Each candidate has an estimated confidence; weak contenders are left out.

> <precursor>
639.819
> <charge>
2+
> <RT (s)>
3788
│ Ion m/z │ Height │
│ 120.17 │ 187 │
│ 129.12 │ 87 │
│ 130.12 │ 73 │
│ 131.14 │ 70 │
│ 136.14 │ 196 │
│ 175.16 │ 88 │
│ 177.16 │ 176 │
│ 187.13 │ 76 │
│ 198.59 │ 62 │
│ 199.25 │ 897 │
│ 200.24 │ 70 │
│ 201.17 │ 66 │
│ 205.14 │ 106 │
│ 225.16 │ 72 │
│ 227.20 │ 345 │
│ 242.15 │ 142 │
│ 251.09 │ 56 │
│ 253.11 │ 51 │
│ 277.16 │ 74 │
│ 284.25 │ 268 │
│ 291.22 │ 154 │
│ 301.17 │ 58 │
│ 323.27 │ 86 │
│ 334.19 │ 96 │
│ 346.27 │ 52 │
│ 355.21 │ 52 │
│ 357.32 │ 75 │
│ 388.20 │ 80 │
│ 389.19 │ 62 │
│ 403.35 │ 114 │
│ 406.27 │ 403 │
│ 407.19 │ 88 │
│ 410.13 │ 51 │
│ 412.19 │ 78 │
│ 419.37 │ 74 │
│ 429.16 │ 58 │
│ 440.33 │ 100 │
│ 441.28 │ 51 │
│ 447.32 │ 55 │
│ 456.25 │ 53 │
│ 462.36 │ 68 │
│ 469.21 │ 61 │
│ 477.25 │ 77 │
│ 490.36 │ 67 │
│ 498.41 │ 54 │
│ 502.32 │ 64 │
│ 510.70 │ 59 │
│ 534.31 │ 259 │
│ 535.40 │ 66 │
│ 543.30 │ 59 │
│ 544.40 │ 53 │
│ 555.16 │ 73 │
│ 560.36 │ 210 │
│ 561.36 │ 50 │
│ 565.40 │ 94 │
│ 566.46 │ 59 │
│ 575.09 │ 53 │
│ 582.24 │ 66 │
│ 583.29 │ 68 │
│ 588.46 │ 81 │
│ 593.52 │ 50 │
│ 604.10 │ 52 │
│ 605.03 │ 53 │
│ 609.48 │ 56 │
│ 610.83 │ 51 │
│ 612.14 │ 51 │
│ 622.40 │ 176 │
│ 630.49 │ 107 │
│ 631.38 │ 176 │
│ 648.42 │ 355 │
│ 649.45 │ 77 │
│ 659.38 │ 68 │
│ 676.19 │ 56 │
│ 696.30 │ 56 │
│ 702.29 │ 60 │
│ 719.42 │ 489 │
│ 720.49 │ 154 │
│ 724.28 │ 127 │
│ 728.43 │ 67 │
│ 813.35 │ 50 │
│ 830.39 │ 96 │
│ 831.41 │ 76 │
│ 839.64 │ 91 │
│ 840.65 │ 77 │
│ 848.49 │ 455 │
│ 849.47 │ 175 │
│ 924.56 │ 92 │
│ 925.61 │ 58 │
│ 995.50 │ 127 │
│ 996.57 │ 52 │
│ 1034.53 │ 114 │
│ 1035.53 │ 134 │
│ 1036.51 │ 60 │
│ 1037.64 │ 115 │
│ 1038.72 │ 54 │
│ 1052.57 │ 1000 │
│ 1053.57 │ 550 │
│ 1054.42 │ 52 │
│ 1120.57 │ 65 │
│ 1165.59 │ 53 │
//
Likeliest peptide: LLGFEANGAN(deam)GSK [confident, 98%]
Mods: deamidation on N10
Chemical formula: C55H87N15O20
Share of listed intensity explained: 59%
Backbone bonds with an ion: 10 of 12
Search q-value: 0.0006
From protein: Interferon regulatory factor 2-binding protein 2 (IRF2BP2, Q7Z5L9)
Residues: 336-348
Protein's organism: Homo sapiens
Observed mass: 1277.623 Da
Order taken from the database: G11-K13
Peak identities: imm(F) 120.17, y1-H2O 129.12, a2 199.25, b2 227.20, b3 284.25, y3 291.22, y4-H2O 388.20, a4 403.35, y4 406.27, y4 iso1 407.19, y5 477.25, y6 534.31, y6 iso1 535.40, b5 560.36, b5 iso1 561.36, y12^2+ 583.29, y7 648.42, y7 iso1 649.45, y8 719.42, y8 iso1 720.49, b7-NH3 728.43, y9-H2O 830.39, y9 848.49, y9 iso1 849.47, y10 995.50, y10 iso1 996.57, y11-H2O 1034.53, y11-NH3 1035.53, y11-NH3 iso1 1036.51, y11 1052.57, y11 iso1 1053.57, y12 1165.59

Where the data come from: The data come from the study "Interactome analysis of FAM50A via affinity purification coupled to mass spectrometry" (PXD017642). The sample originates from Homo sapiens. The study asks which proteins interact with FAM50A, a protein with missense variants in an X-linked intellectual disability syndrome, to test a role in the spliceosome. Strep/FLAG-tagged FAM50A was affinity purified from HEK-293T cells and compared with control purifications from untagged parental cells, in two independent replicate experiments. Conditions of this sample: strain: HEK-293T/17; material: cells, whole-cell extract; extract: streptavidin affinity purification, on-bead tryptic digest. Digest: trypsin. For these measurements the instrument was Orbitrap Fusion and fragmentation was done by HCD. The fragment scans are low resolution (about ±0.5 m/z).